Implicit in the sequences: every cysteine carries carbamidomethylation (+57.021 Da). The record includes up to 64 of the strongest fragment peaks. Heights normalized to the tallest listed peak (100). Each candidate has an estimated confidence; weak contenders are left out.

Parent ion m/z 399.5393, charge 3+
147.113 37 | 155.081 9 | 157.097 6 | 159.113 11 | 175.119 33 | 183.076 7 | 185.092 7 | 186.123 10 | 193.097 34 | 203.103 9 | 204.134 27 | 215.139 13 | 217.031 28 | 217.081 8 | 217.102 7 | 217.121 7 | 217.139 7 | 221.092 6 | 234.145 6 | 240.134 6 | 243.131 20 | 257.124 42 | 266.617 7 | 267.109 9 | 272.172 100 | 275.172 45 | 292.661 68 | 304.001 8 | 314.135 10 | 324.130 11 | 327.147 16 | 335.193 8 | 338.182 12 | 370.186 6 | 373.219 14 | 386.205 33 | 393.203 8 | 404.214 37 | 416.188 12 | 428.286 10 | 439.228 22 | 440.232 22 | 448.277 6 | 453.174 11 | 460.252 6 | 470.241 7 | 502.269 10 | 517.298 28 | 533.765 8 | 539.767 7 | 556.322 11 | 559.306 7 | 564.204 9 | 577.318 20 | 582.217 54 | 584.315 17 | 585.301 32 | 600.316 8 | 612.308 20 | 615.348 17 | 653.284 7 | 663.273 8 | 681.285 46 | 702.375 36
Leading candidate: GDRSPVPTDPR
Reliability: very strong
Chemical formula: C49H81N17O18; Precursor mass error: +1.3 ppm; From protein: Lactoperoxidase (PXDN, A0A3Q1LMN6); Location: 375-385; Taxon: Bos taurus
Labelled peaks:
147.113 37 ? | 155.081 9 ? | 157.097 6 ? | 159.113 11 ? | 175.119 33 y1 | 183.076 7 ? | 185.092 7 ? | 186.123 10 ? | 193.097 34 ? | 203.103 9 ? | 204.134 27 ? | 215.139 13 ? | 217.031 28 ? | 217.081 8 ? | 217.102 7 ? | 217.121 7 ? | 217.139 7 ? | 221.092 6 ? | 234.145 6 ? | 240.134 6 ? | 243.131 20 ? | 257.124 42 b5++ | 266.617 7 ? | 267.109 9 ? | 272.172 100 y2 | 275.172 45 ? | 292.661 68 ? | 304.001 8 ? | 314.135 10 int(PTD) | 324.130 11 ? | 327.147 16 ? | 335.193 8 ? | 338.182 12 ? | 370.186 6 ? | 373.219 14 ? | 386.205 33 ? | 393.203 8 ? | 404.214 37 ? | 416.188 12 b4 | 428.286 10 ? | 439.228 22 ? | 440.232 22 ? | 448.277 6 ? | 453.174 11 ? | 460.252 6 ? | 470.241 7 ? | 502.269 10 ? | 517.298 28 ? | 533.765 8 ? | 539.767 7 ? | 556.322 11 ? | 559.306 7 ? | 564.204 9 ? | 577.318 20 ? | 582.217 54 ? | 584.315 17 a6 | 585.301 32 y5 | 600.316 8 ? | 612.308 20 b6 | 615.348 17 ? | 653.284 7 ? | 663.273 8 ? | 681.285 46 ? | 702.375 36 ?

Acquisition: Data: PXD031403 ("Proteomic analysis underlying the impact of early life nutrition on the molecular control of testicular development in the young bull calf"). Taxon: Bos taurus. The sample: material: testes parenchyma. The digest was prepared with trypsin. Recorded with HCD fragmentation (instrument: Q Exactive).